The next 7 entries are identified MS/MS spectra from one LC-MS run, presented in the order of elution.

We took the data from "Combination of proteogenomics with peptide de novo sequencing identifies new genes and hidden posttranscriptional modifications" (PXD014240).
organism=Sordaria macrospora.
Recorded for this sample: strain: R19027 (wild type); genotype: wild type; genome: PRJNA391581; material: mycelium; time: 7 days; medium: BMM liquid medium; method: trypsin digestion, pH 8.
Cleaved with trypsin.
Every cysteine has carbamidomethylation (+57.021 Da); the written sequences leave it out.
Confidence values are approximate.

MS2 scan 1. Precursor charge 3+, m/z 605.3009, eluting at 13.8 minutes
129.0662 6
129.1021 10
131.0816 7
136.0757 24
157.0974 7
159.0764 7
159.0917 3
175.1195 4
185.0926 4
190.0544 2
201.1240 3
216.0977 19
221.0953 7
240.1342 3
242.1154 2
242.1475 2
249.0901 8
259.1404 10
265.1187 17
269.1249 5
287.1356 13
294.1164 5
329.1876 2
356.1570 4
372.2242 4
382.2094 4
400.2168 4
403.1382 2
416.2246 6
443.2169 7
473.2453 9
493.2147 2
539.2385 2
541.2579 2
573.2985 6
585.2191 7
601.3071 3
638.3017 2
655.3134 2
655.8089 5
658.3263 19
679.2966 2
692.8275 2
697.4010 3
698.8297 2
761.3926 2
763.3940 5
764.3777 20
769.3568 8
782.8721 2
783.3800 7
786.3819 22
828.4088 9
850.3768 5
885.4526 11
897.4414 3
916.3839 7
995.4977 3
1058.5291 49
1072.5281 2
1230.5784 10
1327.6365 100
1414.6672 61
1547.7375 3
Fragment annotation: 175.12 -> y1, 416.22 -> y4, 1058.53 -> y11, 1230.58 -> y13, 1327.64 -> y14, 1414.67 -> y15, 764.38 -> y16++, 828.41 -> y18++, 159.08 -> b2, 216.10 -> b3, 287.14 -> b4, 400.22 -> b5, 655.31 -> y14-H2O++, 655.81 -> y14-NH3++, 698.83 -> y15-H2O++, 269.12 -> b4-H2O, 382.21 -> b5-H2O, 131.08 -> a2, 259.14 -> a4, 372.22 -> a5, 129.07 -> int AG, 157.10 -> int SP-CO, 185.09 -> int SP, 201.12 -> int LS, 242.12 -> int SPG, 242.15 -> int GAL
Suggested sequence: SAGALSPGDGSPASSRPGSR - 0.90
Monoisotopic mass: 1812.8715 Da
Precursor error: +5.2 ppm
Matched intensity: 61%
Precursor neutral mass: 1812.881 Da
Likely co-fragmented peptide: M[Oxidation]TPSGHNWVQGQGSGPR (3+), giving 249.09 -> b2, 473.25 -> y5, 601.31 -> y6, 658.33 -> y7, 786.38 -> y8, 885.45 -> y9

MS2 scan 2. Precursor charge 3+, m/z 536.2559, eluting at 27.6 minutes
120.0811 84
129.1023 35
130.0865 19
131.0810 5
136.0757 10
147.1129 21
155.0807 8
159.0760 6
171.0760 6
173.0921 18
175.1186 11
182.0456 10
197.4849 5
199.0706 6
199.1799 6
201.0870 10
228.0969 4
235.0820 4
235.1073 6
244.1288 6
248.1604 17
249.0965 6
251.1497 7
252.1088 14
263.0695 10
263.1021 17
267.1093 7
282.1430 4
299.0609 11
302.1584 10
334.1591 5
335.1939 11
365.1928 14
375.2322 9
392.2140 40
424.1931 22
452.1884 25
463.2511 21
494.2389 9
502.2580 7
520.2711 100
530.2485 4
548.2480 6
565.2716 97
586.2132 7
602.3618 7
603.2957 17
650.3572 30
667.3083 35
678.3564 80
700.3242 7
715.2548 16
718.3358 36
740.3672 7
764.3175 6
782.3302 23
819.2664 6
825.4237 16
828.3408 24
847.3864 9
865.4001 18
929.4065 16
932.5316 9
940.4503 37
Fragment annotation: 147.11 -> y1, 248.16 -> y2, 335.19 -> y3, 392.21 -> y4, 463.25 -> y5, 520.27 -> y6, 667.31 -> y7, 334.16 -> y7++, 782.33 -> y8, 929.41 -> y9, 201.09 -> b2, 452.19 -> b4, 565.27 -> b5, 678.36 -> b6, 825.42 -> b7, 940.45 -> b8, 129.10 -> y1-H2O, 130.09 -> y1-NH3, 502.26 -> y6-H2O, 302.16 -> y7-CH4SO++, 718.34 -> y8-CH4SO, 764.32 -> y8-H2O, 865.40 -> y9-CH4SO, 548.25 -> b5-NH3, 173.09 -> a2, 424.19 -> a4, 650.36 -> a6, 530.25 -> precursor-H2O+++, 235.11 -> int FD-CO, 251.15 -> int HL, 252.11 -> int NH, 263.07 -> int DM[Oxidation], 263.10 -> int FD, 365.19 -> int NHL, 494.24 -> int ENHL, 120.08 -> imm F
Suggested sequence: AENHLIFDM[Oxidation]GAGSTK - 0.99
Monoisotopic mass: 1605.7457 Da
Precursor error: +0.1 ppm
Matched intensity: 80%
Precursor neutral mass: 1605.746 Da

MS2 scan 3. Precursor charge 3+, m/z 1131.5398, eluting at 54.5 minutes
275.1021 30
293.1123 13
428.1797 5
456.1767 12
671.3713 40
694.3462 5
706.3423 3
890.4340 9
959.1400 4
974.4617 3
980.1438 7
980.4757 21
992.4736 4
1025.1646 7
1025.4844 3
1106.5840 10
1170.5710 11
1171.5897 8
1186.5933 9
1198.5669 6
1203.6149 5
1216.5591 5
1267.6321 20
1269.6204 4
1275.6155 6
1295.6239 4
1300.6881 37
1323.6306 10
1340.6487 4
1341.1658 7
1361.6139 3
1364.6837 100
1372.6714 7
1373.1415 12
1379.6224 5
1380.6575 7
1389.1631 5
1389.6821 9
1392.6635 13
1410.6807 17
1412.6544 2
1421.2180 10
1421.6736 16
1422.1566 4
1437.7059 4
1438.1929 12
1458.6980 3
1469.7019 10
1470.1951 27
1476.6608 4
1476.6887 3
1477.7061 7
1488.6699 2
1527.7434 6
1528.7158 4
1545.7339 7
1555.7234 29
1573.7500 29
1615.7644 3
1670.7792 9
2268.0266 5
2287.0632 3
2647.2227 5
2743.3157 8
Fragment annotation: 671.37 -> y6, 1170.57 -> y11, 1267.63 -> y12, 1364.68 -> y13, 1527.74 -> y14, 1323.63 -> y27++, 2743.32 -> y28, 293.11 -> b2, 456.18 -> b3, 1361.61 -> b27++, 1106.58 -> y11-CH4SO, 1300.69 -> y13-CH4SO, 2287.06 -> y23-NH3, 275.10 -> b2-H2O, 428.18 -> a3
Suggested sequence: [Acetyl]-SYYPPPPGTSGAGAPAQHSYPPPPM[Oxidation]SAPPTQTK - 0.90
Monoisotopic mass: 3391.5819 Da
Precursor error: +4.6 ppm
Matched intensity: 44%
Precursor neutral mass: 3391.598 Da

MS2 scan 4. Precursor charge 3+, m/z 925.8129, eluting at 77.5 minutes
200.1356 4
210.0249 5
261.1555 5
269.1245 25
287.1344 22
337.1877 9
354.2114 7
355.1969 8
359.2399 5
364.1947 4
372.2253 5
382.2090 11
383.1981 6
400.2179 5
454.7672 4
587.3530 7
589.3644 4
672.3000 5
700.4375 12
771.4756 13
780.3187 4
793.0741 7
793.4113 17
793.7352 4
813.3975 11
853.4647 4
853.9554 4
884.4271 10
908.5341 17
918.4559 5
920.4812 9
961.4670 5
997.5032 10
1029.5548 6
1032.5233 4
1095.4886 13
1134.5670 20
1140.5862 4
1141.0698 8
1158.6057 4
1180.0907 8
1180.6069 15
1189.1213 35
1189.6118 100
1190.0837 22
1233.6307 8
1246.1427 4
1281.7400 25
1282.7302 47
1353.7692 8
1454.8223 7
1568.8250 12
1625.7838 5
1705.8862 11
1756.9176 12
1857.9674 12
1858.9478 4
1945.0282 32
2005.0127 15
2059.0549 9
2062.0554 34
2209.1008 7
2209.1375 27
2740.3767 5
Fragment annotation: 359.24 -> y3, 587.35 -> y5, 700.44 -> y6, 771.48 -> y7, 908.53 -> y8, 454.77 -> y8++, 1281.74 -> y11, 287.13 -> b3, 400.22 -> b4, 1180.09 -> y22-NH3++, 269.12 -> b3-H2O, 382.21 -> b4-H2O, 383.20 -> b4-NH3, 372.23 -> a4
Suggested sequence: QGTIPAFGPSDHNTAPYLHAIVEALR - 0.90
Monoisotopic mass: 2774.4140 Da
Precursor error: +1.0 ppm
Matched intensity: 21%
Precursor neutral mass: 2774.417 Da

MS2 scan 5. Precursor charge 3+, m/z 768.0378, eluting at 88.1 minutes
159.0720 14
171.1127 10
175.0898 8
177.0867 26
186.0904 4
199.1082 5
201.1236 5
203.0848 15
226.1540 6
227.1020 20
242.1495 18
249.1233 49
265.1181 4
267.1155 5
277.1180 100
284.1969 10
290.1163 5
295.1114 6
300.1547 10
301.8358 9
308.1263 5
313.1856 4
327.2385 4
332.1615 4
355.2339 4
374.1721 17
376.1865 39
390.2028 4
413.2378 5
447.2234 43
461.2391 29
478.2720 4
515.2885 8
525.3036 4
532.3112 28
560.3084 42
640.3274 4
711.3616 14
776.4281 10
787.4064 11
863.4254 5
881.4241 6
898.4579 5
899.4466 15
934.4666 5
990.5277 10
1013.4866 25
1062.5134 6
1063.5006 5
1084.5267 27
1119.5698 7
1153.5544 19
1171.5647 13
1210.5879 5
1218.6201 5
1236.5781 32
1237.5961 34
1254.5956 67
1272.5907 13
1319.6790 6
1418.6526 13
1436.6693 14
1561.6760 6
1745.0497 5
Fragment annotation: 177.09 -> y2, 308.13 -> y3, 1272.59 -> y12, 1013.49 -> y19++, 277.12 -> b2, 376.19 -> b3, 447.22 -> b4, 560.31 -> b5, 1063.50 -> b19++, 290.12 -> y3-H2O, 249.12 -> a2, 532.31 -> a5, 284.20 -> int VAL, 300.15 -> int EVA, 374.17 -> int PEF, 413.24 -> int EVAL, 525.30 -> int PKEGI, 640.33 -> int PKEGID
Suggested sequence: FEVALPEFPKEGIDASTYMAS - 0.90
Monoisotopic mass: 2301.0875 Da
Precursor error: +1.8 ppm
Matched intensity: 45%
Precursor neutral mass: 2301.092 Da
Likely co-fragmented peptide: GALIATGDNGITVEDVNAIM[Oxidation]AIK (3+), giving 242.15 -> b3, 355.23 -> b4, 478.27 -> y4, 776.43 -> y7, 990.53 -> y9, 1119.57 -> y10, 1319.68 -> y12

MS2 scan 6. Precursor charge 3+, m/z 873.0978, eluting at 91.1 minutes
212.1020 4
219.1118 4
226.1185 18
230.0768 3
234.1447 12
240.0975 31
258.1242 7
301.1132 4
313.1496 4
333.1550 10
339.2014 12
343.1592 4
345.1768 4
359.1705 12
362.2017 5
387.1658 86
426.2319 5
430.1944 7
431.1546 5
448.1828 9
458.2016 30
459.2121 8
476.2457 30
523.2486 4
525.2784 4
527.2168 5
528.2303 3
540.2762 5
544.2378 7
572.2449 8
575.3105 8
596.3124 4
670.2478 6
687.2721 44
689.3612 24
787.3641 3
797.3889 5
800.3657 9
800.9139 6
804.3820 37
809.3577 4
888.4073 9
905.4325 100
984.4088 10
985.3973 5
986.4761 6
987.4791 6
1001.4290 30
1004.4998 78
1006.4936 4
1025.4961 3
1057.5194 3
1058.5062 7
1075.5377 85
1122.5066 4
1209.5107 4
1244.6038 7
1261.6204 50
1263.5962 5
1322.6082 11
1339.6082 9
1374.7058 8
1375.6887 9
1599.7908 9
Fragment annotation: 234.14 -> y2, 362.20 -> y3, 476.25 -> y4, 575.31 -> y5, 689.36 -> y6, 345.18 -> y6++, 804.38 -> y7, 905.43 -> y8, 1004.50 -> y9, 1075.54 -> y10, 1261.62 -> y11, 1374.71 -> y12, 1599.79 -> y14, 459.21 -> y4-NH3, 787.36 -> y7-NH3, 888.41 -> y8-NH3, 986.48 -> y9-H2O, 987.48 -> y9-NH3, 1057.52 -> y10-H2O, 1058.51 -> y10-NH3, 1244.60 -> y11-NH3, 1006.49 -> y18-NH3++, 240.10 -> b2-NH3, 387.17 -> b3-NH3, 458.20 -> b4-NH3, 572.24 -> b5-NH3, 687.27 -> b6-NH3, 800.37 -> b7-NH3, 1001.43 -> b9-NH3, 1339.61 -> b12-NH3, 219.11 -> int FA, 226.12 -> int PQ, 230.08 -> int ND, 258.12 -> int WA, 301.11 -> int AND, 313.15 -> int SPQ, 333.16 -> int FAN, 339.20 -> int PQL, 343.16 -> int NDL, 426.23 -> int SPQL, 430.19 -> int DLNS, 448.18 -> int FAND, 525.28 -> int PQLW
Suggested sequence: QQFANDLNSPQLWAVTDNVNQSK - 0.99
Monoisotopic mass: 2616.2568 Da
Precursor error: +5.6 ppm
Matched intensity: 87%
Precursor neutral mass: 2616.272 Da

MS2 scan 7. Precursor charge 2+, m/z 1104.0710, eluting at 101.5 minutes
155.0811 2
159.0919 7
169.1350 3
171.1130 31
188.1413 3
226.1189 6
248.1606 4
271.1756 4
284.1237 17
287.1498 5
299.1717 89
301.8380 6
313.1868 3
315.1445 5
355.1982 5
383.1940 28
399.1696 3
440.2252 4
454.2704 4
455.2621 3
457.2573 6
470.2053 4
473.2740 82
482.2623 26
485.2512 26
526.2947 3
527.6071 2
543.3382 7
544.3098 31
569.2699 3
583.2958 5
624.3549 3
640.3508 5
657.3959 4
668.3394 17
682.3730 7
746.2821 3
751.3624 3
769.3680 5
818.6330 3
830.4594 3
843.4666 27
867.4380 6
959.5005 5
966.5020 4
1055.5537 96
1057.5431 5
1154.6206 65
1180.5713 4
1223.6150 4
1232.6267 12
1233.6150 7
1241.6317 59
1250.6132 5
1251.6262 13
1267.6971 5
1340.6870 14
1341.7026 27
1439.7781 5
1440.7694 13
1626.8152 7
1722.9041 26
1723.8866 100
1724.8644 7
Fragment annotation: 248.16 -> y2, 473.27 -> y4, 544.31 -> y5, 657.40 -> y6, 843.47 -> y7, 1055.55 -> y9, 1241.63 -> y10, 1439.78 -> y12, 171.11 -> b2, 299.17 -> b3, 485.25 -> b4, 867.44 -> b8, 966.50 -> b9, 455.26 -> y4-H2O, 526.29 -> y5-H2O, 1223.62 -> y10-H2O, 271.18 -> a3, 457.26 -> a4, 155.08 -> int PG, 226.12 -> int PQ, 284.12 -> int PGE, 287.15 -> int QW-CO, 315.14 -> int QW, 383.19 -> int PGEV, 399.17 -> int WPD, 470.21 -> int WPGE, 482.26 -> int PGEVV, 668.34 -> int PGEVVW, 159.09 -> imm W
Suggested sequence: GLQWPGEVVWPDWIAPQTK - 0.99
Monoisotopic mass: 2206.1211 Da
Precursor error: +2.9 ppm
Matched intensity: 61%
Precursor neutral mass: 2206.127 Da